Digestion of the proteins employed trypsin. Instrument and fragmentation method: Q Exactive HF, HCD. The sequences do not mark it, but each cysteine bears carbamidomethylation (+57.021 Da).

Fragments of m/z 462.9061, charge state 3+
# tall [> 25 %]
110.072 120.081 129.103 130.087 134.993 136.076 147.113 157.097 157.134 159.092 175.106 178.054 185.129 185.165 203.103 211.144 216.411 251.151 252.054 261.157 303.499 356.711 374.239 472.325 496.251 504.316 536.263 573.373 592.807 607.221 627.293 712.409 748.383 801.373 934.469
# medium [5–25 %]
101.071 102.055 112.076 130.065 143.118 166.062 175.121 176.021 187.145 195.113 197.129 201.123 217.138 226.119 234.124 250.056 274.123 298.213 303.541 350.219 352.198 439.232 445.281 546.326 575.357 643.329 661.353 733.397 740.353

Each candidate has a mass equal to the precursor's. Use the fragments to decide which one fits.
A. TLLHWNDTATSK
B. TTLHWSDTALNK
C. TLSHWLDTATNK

Answer B: TTLHWSDTALNK. Matches among the b and y ions: 2 for A, 12 for B and 4 for C.

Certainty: 0.99
Annotation: imm. H at 110.07 | y1-H2O at 129.10 | y1-NH3 at 130.09 | y1 at 147.11 | imm. W at 159.09 | a2 at 175.11 | b2 at 203.10 | y2 at 261.16 | internal-TLH at 352.20 | y3 at 374.24 | y4 at 445.28 | y9++ at 536.26 | y5 at 546.33 | y10++ at 592.81 | y11++ at 643.33 | y6 at 661.35 | y7 at 748.38 | y8 at 934.47